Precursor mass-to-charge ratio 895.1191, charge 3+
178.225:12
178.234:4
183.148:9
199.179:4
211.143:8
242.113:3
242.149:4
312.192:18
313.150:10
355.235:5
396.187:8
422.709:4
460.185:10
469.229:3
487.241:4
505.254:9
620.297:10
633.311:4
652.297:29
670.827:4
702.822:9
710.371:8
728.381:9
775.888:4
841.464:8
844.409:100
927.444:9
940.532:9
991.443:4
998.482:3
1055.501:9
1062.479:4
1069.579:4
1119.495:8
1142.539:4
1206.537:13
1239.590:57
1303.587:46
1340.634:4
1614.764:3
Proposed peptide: LLQE(me)TELVEPLTPSGAM(ox)PNQAQMR
Estimated confidence: tentative, 45%
Could also be: LLQETE(me)LVEPLTPSGAM(ox)PNQAQMR (tentative, 45%)
Too few site-determining ions to place the modification firmly.
From protein: Receptor tyrosine-protein kinase erbB-2 (ERBB2, P04626) | Observed mass: 2682.335 Da
Interpreted peaks, taking the likeliest candidate: 844.409 is y(7) | 1239.590 is y(12)-CH4SO | 1303.587 is y(12) | 652.297 is y(12)++ | 312.192 is int. PLT | 1206.537 is y(11) | 313.150 is int. PSGA | 620.297 is y(12)-CH4SO++ | 460.185 is int. PSGAM(ox) | 728.381 is b(6) | 505.254 is y(4) | 927.444 is y(8)-CH4SO | 702.822 is y(13)++ | 940.532 is b(8) | 183.148 is int. PL-CO | 1055.501 is y(10)-CH4SO | 211.143 is int. PL | 1119.495 is y(10) | 710.371 is b(6)-H2O | 841.464 is b(7) | 355.235 is b(3) | 199.179 is a(2) | 1142.539 is y(11)-CH4SO | 1069.579 is b(9) | 1340.634 is y(13)-CH4SO | 1062.479 is y(9) | 633.311 is y(5) | 487.241 is y(4)-H2O | 422.709 is y(7)++ | 242.149 is int. LQ | 991.443 is y(8) | 242.113 is int. PSG | 1614.764 is y(15) | 998.482 is y(9)-CH4SO

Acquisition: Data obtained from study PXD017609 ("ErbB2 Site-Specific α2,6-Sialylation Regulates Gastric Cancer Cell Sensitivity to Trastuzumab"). This one is from Homo sapiens. The sample: material: ErbB2 immunoprecipitate, gel band. Digestion enzyme: trypsin. These are HCD spectra acquired on Orbitrap Fusion.